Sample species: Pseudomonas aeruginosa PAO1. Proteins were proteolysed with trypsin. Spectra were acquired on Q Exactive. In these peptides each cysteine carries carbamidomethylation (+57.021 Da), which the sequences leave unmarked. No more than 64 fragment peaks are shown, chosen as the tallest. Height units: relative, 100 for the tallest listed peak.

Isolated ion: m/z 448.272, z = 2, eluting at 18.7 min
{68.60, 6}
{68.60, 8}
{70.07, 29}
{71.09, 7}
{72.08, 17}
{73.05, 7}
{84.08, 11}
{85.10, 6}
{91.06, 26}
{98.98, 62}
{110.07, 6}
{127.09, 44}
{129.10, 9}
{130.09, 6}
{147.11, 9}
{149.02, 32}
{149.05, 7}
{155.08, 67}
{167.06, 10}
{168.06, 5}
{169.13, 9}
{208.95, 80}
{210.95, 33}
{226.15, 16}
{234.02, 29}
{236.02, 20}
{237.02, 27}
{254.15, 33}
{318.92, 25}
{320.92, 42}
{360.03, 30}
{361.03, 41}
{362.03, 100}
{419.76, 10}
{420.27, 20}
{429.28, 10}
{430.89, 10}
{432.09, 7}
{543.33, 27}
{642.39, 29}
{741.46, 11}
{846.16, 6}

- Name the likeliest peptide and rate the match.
  1. GPVVNGPKK [99%]

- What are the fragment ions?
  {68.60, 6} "unassigned"
{68.60, 8} "unassigned"
{70.07, 29} "immonium P"
{71.09, 7} "unassigned"
{72.08, 17} "immonium V"
{73.05, 7} "unassigned"
{84.08, 11} "immonium K-NH3"
{85.10, 6} "unassigned"
{91.06, 26} "unassigned"
{98.98, 62} "unassigned"
{110.07, 6} "unassigned"
{127.09, 44} "a2+"
{129.10, 9} "y1-H2O+"
{130.09, 6} "y1-NH3+"
{147.11, 9} "y1+"
{149.02, 32} "unassigned"
{149.05, 7} "unassigned"
{155.08, 67} "b2+"
{167.06, 10} "unassigned"
{168.06, 5} "unassigned"
{169.13, 9} "unassigned"
{208.95, 80} "unassigned"
{210.95, 33} "unassigned"
{226.15, 16} "a3+"
{234.02, 29} "unassigned"
{236.02, 20} "unassigned"
{237.02, 27} "unassigned"
{254.15, 33} "b3+"
{318.92, 25} "unassigned"
{320.92, 42} "unassigned"
{360.03, 30} "unassigned"
{361.03, 41} "unassigned"
{362.03, 100} "unassigned"
{419.76, 10} "y8++"
{420.27, 20} "unassigned"
{429.28, 10} "y4+"
{430.89, 10} "unassigned"
{432.09, 7} "unassigned"
{543.33, 27} "y5+"
{642.39, 29} "y6+"
{741.46, 11} "y7+"
{846.16, 6} "unassigned"